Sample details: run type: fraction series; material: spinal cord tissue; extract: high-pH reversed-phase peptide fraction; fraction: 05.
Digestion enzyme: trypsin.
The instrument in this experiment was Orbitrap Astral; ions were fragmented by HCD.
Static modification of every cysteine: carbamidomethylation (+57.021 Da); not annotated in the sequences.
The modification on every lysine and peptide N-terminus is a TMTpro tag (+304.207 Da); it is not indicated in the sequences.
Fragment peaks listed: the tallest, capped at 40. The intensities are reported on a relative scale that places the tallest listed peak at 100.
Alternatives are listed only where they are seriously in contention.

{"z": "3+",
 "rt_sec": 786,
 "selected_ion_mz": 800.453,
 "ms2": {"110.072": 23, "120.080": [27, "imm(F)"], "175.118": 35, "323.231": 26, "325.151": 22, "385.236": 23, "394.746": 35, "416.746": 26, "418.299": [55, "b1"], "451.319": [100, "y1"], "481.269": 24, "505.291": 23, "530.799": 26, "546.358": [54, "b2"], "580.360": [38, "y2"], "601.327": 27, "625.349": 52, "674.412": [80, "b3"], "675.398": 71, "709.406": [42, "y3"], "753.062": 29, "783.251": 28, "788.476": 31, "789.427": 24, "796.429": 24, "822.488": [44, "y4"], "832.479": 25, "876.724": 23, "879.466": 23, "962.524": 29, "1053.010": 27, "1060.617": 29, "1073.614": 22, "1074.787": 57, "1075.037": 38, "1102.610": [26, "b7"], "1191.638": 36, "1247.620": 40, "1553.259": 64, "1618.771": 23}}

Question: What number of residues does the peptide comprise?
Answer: Its length is 15 residues.

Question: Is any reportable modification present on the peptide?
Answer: No, none.

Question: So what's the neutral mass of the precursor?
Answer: 2398.337 Da, obtained as 3 × (m/z − 1.00728).

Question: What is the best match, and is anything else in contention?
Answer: IQQLNSNFSQLLEEK
Conf.: 99%
Close rivals: none